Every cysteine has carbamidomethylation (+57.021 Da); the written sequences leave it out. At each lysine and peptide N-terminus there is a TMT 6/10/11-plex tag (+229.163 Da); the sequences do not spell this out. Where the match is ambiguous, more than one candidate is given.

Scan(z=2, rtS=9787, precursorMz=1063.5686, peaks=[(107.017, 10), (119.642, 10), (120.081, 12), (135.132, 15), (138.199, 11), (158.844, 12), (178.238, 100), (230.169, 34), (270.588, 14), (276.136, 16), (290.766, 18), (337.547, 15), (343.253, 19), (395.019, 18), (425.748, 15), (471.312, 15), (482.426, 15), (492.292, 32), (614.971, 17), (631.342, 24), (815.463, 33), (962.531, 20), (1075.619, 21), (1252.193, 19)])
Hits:
1) LGACLAFLPEAFDFVAR: strong
Chemical formula: C97[13C]4H153N22[15N]O25S | Calculated mass: 2125.1233 Da | Precursor mass error: -0.3 ppm | Explained intensity: 41% | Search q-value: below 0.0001 | Protein: CN hydrolase domain-containing protein (NIT1, A0ABI7YBL3) | Position in protein: 78-94 | Measured neutral mass: 2125.123 Da
Peak annotations:
y4 492.29
b1 343.25
b3 471.31
b4 631.34
b6 815.46
b7 962.53
b8 1075.62
Imm-F 120.08
tag ion 230.17

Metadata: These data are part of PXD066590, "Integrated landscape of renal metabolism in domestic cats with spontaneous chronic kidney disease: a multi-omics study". Sample: Felis catus. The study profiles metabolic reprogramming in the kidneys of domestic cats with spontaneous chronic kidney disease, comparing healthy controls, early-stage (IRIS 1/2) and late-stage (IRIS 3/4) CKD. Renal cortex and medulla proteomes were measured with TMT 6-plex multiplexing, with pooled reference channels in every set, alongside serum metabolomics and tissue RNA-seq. Experimental condition: material: kidney medulla. The sample was digested using trypsin. Tandem mass spectra were obtained on Orbitrap Fusion Lumos.